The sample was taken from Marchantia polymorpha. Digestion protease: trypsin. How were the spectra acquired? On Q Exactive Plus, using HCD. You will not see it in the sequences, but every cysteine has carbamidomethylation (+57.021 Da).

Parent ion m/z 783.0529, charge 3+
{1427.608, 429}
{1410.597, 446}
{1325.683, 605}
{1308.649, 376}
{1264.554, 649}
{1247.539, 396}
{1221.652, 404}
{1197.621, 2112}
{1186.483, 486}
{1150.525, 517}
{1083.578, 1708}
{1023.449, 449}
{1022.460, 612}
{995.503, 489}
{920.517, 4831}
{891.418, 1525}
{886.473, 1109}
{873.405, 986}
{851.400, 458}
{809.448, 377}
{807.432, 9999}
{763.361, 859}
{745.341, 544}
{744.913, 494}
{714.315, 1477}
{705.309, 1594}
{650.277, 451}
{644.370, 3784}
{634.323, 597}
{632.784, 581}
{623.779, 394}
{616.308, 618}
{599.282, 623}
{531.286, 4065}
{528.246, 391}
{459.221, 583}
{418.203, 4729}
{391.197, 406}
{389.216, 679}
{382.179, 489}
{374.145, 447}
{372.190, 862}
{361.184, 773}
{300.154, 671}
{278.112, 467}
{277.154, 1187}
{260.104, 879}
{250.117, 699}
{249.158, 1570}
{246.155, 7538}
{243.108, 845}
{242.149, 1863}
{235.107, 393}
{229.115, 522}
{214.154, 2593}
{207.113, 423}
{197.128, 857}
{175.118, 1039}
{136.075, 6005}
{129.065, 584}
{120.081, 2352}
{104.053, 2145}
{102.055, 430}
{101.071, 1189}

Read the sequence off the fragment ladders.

The precursor is at m/z 783.0529, its charge is 3+, and its neutral mass is 2346.137 Da.

We read the y series from the C-terminus, starting from water plus a proton (19.018):
y1 175.118: +156.100 = R
y2 246.155: +71.037 = A
y3 361.184: +115.029 = D
y4 418.203: +57.019 = G
y5 531.286: +113.083 = L/I
y6 644.370: +113.084 = L/I
y7 807.432: +163.062 = Y
y8 920.517: +113.085 = L/I
y9 1083.578: +163.061 = Y
y10 1197.621: +114.043 = N
y11 1325.683: +128.062 = Q
What is left from the last y ion to MH+: 1021.46 = a gap that this step does not resolve

Reading from the N-terminal end, the b series starts at a proton (1.007):
b2 242.149: +241.142 = possibly L/I + Q
b3 389.216: +147.067 = F
b ion 634.323: +245.107 = a gap that this step does not resolve
b ion 763.361: +129.038 = E
b ion 891.418: +128.057 = Q
b ion 1022.460: +131.042 = M
b ion 1150.525: +128.065 = Q
b ion 1264.554: +114.029 = N
b ion 1427.608: +163.054 = Y

These steps get as far as <241.142>F<245.107>EQMQNYLYLLGDAR, leaving the gaps open. Read L as L or I.

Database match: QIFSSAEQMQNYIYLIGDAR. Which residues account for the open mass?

The gap of 241.142 is QI, calculated 241.143.
The gap of 245.107 is SSA, calculated 245.101.
Calculated mass 2346.131 Da; observed 2346.137 Da.

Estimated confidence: firm, 99%
What each peak is:
| m/z | ion |
|---|---|
| 807.432 | y7 |
| 246.155 | y2 |
| 136.075 | immonium Y |
| 920.517 | y8 |
| 418.203 | y4 |
| 531.286 | y5 |
| 644.370 | y6 |
| 214.154 | a2 |
| 120.081 | immonium F |
| 104.053 | immonium M |
| 1197.621 | y10 |
| 242.149 | b2 |
| 1083.578 | y9 |
| 249.158 | int YI-CO |
| 891.418 | b8 |
| 101.071 | a1 |
| 277.154 | int YI |
| 175.118 | y1 |
| 873.405 | b8-H2O |
| 260.104 | int QM |
| 372.190 | b3-NH3 |
| 763.361 | b7 |
| 243.108 | int QN |
| 361.184 | y3 |
| 250.117 | int NY-CO |
| 389.216 | b3 |
| 1264.554 | b11 |
| 616.308 | b6-H2O |
| 1022.460 | b9 |
| 1325.683 | y11 |
| 634.323 | b6 |
| 459.221 | b4-NH3 |
| 745.341 | b7-H2O |
| 1150.525 | b10 |
| 278.112 | int NY |
| 374.145 | int MQN |
| 1410.597 | b12-NH3 |
| 102.055 | immonium E |
| 1427.608 | b12 |
| 207.113 | int FS-CO |
| 391.197 | int NYI |
| 1247.539 | b11-NH3 |
| 235.107 | int FS |
| 1308.649 | y11-NH3 |